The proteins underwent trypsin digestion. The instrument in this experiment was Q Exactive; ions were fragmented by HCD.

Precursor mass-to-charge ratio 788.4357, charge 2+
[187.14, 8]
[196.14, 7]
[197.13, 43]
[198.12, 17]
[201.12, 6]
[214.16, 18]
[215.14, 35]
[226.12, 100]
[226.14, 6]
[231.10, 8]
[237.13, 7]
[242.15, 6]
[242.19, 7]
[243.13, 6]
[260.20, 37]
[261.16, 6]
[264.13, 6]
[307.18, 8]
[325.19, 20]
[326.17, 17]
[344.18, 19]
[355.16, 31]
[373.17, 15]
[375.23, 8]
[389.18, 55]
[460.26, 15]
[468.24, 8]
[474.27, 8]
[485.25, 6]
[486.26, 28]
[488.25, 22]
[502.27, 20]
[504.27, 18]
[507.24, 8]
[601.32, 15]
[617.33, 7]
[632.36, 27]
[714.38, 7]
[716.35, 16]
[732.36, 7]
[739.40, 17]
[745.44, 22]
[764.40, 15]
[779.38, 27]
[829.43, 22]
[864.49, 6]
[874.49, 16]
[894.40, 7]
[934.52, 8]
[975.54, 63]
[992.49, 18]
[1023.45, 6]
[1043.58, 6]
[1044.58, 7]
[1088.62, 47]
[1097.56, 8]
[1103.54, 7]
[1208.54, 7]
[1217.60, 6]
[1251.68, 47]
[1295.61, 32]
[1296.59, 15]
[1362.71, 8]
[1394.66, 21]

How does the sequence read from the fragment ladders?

Precursor m/z 788.4357, charge 2+, neutral mass 1574.857 Da.

y fragments, read from the C-terminus, starting with one water and one proton (19.018):
y2 260.20: +241.18 = a gap that fits K + L/I (order open)
y3 375.23: +115.03 = D
y4 504.27: +129.04 = E
y5 632.36: +128.09 = K
y6 745.44: +113.08 = L/I
y7 874.49: +129.05 = E
y8 975.54: +101.05 = T
y9 1088.62: +113.08 = L/I
y10 1251.68: +163.06 = Y
What remains between the final y ion and the whole peptide (MH+)? 324.18 = an open gap

b ions, from the N-terminus, starting at a proton (1.007):
b2 197.13: +196.12 = a gap that fits P + V (order open)
b3 325.19: +128.06 = Q
b4 488.25: +163.06 = Y

What the steps support is {196.12}QYLTELKED{241.18}; they leave the rest open. Leu and Ile weigh the same, so both are written L.

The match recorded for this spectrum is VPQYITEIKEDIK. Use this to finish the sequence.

196.12 = VP (calculated 196.121)
241.18 = IK (calculated 241.179)
Its calculated mass is 1574.856 Da, and the precursor gives 1574.857.

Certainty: 99%
Peak annotations:
* 197.13 = b2
* 242.19 = y2-H2O
* 260.20 = y2
* 307.18 = b3-H2O
* 325.19 = b3
* 326.17 = ITE-H2O internal
* 344.18 = ITE internal
* 355.16 = KED-H2O internal
* 373.17 = KED internal
* 375.23 = y3
* 389.18 = PQY internal
* 460.26 = a4
* 486.26 = y4-H2O
* 488.25 = b4
* 502.27 = PQYI internal
* 504.27 = y4
* 507.24 = YITE internal
* 601.32 = b10++
* 617.33 = y10-H2O++
* 632.36 = y5
* 732.36 = PQYITE internal
* 745.44 = y6
* 874.49 = y7
* 975.54 = y8
* 1088.62 = y9
* 1251.68 = y10
* 1362.71 = y11-NH3